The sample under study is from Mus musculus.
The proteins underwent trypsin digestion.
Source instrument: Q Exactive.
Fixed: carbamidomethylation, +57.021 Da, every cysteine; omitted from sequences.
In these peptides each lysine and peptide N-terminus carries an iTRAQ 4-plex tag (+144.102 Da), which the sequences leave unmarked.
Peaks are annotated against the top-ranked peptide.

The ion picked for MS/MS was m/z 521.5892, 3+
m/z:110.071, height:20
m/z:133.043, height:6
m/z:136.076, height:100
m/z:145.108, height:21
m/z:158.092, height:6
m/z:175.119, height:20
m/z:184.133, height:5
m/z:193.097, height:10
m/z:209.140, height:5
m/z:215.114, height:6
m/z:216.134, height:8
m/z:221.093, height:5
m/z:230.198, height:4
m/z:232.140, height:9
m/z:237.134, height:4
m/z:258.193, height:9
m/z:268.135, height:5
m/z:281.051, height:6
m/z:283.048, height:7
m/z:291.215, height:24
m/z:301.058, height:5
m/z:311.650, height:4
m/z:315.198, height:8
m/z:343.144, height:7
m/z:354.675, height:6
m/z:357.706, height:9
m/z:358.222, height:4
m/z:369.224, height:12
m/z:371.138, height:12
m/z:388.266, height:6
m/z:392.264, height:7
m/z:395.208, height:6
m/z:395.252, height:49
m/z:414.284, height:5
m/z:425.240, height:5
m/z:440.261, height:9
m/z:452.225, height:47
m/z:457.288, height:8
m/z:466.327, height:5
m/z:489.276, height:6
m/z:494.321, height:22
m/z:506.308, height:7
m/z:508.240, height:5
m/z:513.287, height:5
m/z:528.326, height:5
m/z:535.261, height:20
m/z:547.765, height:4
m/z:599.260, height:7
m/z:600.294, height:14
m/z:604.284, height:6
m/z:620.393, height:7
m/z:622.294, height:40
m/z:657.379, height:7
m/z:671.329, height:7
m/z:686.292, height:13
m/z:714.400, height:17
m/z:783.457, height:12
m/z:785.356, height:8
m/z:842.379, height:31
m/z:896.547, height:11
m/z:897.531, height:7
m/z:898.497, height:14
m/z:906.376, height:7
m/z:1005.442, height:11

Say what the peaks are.
175.119 y1 +R | 232.140 y2 +G | 395.208 y3 +Y | 452.225 y4 +G | 599.260 y5 +M(ox) | 686.292 y6 +S | 906.376 y8 +GY | 258.193 b1 +I | 395.252 b2 +H | 494.321 b3 +V | 657.379 b4 +Y | 714.400 b5 +G | 357.706 b5++ | 158.092 y1-NH3 | 215.114 y2-NH3 | 535.261 y5-CH4SO | 622.294 y6-CH4SO | 785.356 y7-CH4SO | 842.379 y8-CH4SO | 1005.442 y9-CH4SO | 230.198 a1 | 466.327 a3 | 193.097 int(YG-CO) | 209.140 int(HV-CO) | 221.093 int(YG) | 237.134 int(HV) | 110.071 immonium H | 136.076 immonium Y | 145.108 intact tag

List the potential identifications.
IHVYGYSM(ox)GYGR
Reliability: 99%
Alternative assignments: none in contention

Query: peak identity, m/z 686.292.
The peak at m/z 686.292 is the ion y6, which here means the last 6 residues (SMGYGR), charge 1+.

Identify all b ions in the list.
b1, b2, b3, b4 and b5.